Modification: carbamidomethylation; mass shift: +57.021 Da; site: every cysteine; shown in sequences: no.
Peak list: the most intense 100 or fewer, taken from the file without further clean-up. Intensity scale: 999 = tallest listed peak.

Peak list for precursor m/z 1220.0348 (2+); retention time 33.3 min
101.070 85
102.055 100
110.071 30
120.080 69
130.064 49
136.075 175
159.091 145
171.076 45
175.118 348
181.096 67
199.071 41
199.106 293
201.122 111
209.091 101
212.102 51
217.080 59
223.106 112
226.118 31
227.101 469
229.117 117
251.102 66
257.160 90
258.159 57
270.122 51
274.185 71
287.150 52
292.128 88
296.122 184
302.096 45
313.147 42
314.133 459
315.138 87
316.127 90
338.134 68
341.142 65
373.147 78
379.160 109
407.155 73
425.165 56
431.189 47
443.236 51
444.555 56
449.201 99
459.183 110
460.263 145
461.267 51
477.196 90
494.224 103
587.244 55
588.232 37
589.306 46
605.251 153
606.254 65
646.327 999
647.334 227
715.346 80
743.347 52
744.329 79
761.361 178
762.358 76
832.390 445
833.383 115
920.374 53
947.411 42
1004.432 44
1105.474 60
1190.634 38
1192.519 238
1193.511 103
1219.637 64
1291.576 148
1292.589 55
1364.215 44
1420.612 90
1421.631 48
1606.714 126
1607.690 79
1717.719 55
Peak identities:
y1	175.118
y2	274.185
y3	460.263
y4	589.306
y5	646.327
y6	761.361
y7	832.390
y8	947.411
y9	1004.432
y10	1105.474
y11	1192.519
y12	1291.576
y13	1420.612
y14	1606.714
b2	229.117
b7	833.383
b14	1607.690
y2-NH3	257.160
y3-NH3	443.236
y6-H2O	743.347
y6-NH3	744.329
y15-NH3	1717.719
a2	201.122
internal-ES-H2O	199.071
internal-EP-CO	199.106
internal-EP-H2O	209.091
internal-ES	217.080
internal-SY-CO	223.106
internal-EP	227.101
internal-SY	251.102
internal-YQ	292.128
internal-PES-H2O	296.122
internal-DAN(deam)	302.096
internal-PES	314.133
internal-WE	316.127
internal-GEW	373.147
internal-SYQ	379.160
internal-PESY	477.196
internal-PESYQ	605.251
imm. Q	101.070
imm. E	102.055
imm. Y	136.075
imm. W	159.091
internal-PES iso1	315.138
y3 iso1	461.267
internal-PESYQ iso1	606.254
y5 iso1	647.334
y6 iso1	762.358
y12 iso1	1292.589
Candidates, best first:
  VEPESYQWEVSTGDAN(deam)GEWVR (prob. 0.99)
Precursor error: -4.6 ppm
Share of listed intensity explained: 81%
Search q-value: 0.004
Precursor neutral mass: 2438.055 Da

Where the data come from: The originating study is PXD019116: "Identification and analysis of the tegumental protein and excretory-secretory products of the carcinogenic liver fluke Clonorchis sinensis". Species listed for the study: Rattus norvegicus and Clonorchis sinensis. Conditions of this sample: time: adult stage. Peptides were generated by digestion with trypsin. Note that the instrument was LTQ Orbitrap Elite.